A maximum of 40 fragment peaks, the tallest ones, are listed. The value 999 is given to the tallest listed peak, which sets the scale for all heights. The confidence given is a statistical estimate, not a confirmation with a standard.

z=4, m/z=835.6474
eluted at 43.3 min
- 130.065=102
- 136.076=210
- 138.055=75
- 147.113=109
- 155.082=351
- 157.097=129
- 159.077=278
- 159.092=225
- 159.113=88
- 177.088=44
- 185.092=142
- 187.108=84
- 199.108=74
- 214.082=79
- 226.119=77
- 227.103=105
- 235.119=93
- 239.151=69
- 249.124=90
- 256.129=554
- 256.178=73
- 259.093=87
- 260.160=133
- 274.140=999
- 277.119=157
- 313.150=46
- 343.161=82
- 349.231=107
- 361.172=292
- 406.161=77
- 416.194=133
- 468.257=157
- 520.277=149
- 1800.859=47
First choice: VRPDSSGHGNTRPINPDWGTFEEVSGSVSPGT [60%]
Peak labels:
- 130.065=102 unassigned
- 136.076=210 unassigned
- 138.055=75 unassigned
- 147.113=109 unassigned
- 155.082=351 internal PG
- 157.097=129 internal SP-CO
- 159.077=278 y2-H2O
- 159.092=225 imm(W)
- 159.113=88 internal VS-CO
- 177.088=44 y2
- 185.092=142 internal SP
- 187.108=84 internal VS
- 199.108=74 unassigned
- 214.082=79 unassigned
- 226.119=77 b4-NH3²⁺
- 227.103=105 unassigned
- 235.119=93 unassigned
- 239.151=69 b2-NH3
- 249.124=90 internal TF
- 256.129=554 y3-H2O
- 256.178=73 b2
- 259.093=87 internal EE
- 260.160=133 unassigned
- 274.140=999 y3
- 277.119=157 internal FE
- 313.150=46 b6-NH3²⁺
- 343.161=82 y4-H2O
- 349.231=107 unassigned
- 361.172=292 y4
- 406.161=77 internal FEE
- 416.194=133 unassigned
- 468.257=157 b4
- 520.277=149 unassigned
- 1800.859=47 b17

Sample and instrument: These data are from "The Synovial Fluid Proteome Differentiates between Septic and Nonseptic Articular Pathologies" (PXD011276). The sample was prepared from Equus caballus. Conditions of this sample: material: synovial fluid; health: osteoarthritis; extract: ProteoMiner low-abundance protein enrichment, on-bead tryptic digest. Proteins were cut into peptides with trypsin. Measurements were performed with Q Exactive as the instrument.